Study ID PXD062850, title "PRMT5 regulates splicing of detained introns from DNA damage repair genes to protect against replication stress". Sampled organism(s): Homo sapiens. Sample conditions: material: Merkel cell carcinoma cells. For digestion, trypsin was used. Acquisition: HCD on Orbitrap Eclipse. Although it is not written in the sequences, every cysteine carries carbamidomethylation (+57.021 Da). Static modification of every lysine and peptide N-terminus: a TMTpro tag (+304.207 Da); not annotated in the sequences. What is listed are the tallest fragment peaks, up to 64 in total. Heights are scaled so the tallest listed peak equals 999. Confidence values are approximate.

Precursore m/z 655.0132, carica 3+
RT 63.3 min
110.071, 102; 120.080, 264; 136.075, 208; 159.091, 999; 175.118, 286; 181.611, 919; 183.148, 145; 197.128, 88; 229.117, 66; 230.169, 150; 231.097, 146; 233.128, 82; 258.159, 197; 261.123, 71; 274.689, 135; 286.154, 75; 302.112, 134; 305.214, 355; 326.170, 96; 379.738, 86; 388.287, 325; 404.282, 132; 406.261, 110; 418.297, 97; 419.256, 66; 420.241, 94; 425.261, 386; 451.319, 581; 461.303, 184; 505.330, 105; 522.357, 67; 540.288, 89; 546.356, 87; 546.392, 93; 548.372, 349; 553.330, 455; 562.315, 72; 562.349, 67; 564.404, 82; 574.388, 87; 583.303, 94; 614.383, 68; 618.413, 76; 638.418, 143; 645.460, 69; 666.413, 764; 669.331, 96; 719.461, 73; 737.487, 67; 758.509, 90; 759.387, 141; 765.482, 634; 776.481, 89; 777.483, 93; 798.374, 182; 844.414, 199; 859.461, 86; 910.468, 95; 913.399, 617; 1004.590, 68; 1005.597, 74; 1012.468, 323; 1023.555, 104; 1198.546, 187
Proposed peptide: TFLVWVN[Deamidated]EEDHLR - secure
Modifications: deamidation on N7; Calculated mass: 1962.0172 Da; Mass error: +0.3 ppm; Intensity explained: 50%; Cleavages seen: 11 of 12; Protein: Creatine kinase B-type (CKB, P12277); Residues: 224-236; Observed mass: 1962.018 Da; Residues the ladder does not order: H11-L12
Assigned peaks:
- 159.091: imm W
- 666.413: b3
- 765.482: b4
- 913.399: y7
- 553.330: b2
- 425.261: y3
- 305.214: cleaved tag
- 1012.468: y8
- 175.118: y1
- 120.080: imm F
- 258.159: VW-CO internal
- 1198.546: y9
- 798.374: y6
- 638.418: a3
- 406.261: b1
- 110.071: imm H
- 669.331: y5
- 540.288: y4
- 286.154: VW internal
- 737.487: a4